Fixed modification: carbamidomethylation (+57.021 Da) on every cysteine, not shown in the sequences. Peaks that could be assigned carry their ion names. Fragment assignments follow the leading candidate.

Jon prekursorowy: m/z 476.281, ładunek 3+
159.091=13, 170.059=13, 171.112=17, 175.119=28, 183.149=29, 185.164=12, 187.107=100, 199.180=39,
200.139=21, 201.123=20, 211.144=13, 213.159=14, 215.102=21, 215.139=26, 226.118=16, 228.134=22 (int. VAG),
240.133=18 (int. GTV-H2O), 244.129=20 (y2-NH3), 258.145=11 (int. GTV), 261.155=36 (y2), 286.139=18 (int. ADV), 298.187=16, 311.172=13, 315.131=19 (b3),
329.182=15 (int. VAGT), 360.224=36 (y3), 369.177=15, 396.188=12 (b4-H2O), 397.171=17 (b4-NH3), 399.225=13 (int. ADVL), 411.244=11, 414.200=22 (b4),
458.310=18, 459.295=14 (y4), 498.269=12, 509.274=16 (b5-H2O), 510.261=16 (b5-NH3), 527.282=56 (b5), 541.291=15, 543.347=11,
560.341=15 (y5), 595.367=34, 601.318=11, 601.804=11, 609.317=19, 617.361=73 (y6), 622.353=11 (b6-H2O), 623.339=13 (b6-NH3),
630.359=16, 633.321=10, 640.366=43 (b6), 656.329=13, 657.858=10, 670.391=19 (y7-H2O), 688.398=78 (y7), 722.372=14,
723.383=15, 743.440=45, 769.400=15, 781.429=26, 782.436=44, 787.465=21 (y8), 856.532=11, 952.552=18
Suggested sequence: QADVLIVAGTVVNK
Est. probability: 0.99
Modified residues: none
Chemical formula: C63H111N17O20
Matched intensity: 44%
Bond coverage: 10 of 13
Protein: NADH-quinone oxidoreductase subunit B (nuoB, O67334)
Location: 63-76
Taxon: Aquifex aeolicus

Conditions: Species of origin: Aquifex aeolicus. Conditions of this sample: strain: VF5; material: cells; medium: SME mineral medium with thiosulfate under H2/CO2; time: late exponential phase; extract: total protein extract (5% SDS), S-Trap digestion. The digestion used trypsin. Run on Q Exactive, fragmented with HCD.